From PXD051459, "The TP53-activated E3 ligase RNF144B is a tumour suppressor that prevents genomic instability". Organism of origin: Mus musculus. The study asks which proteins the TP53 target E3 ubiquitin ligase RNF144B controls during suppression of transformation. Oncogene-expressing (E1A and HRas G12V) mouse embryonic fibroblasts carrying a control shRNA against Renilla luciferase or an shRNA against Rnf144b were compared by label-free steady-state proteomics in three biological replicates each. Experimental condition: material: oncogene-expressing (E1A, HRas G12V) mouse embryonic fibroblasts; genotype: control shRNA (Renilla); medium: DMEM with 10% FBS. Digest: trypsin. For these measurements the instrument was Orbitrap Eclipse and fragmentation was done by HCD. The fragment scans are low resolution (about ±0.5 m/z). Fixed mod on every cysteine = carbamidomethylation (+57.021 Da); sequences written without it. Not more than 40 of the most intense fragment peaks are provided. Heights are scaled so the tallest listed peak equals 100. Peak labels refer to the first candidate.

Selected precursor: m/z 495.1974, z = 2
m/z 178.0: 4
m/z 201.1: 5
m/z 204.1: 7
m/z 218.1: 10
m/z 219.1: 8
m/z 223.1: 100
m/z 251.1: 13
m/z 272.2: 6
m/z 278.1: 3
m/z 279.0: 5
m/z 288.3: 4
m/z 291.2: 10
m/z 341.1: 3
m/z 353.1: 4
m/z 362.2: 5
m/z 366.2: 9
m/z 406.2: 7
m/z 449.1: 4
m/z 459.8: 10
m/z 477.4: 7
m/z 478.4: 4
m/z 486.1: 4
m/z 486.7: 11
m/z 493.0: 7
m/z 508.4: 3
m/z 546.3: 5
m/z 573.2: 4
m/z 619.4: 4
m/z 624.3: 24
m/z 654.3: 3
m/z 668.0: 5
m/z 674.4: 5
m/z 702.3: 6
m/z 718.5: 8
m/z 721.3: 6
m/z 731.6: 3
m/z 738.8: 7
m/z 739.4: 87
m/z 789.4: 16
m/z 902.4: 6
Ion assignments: 204.1 is y2+; 223.1 is a2+; 251.1 is b2+; 291.2 is y3+; 366.2 is b3+; 406.2 is y4+; 624.3 is y6+; 721.3 is y7-H2O+; 739.4 is y7+; 902.4 is y8+
Candidate: SYDMSDSGK (confidence 99%)
Mods: none
Theoretical neutral mass: 988.3808 Da
Mass error: -0.5 ppm
Cleavages seen: 6 of 8
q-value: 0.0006
Protein match: ATP-dependent 6-phosphofructokinase, platelet type (Pfkp, Q9WUA3)
Protein positions: 766-774
Neutral mass: 988.380 Da
Order taken from the database: M4-S5, G8-K9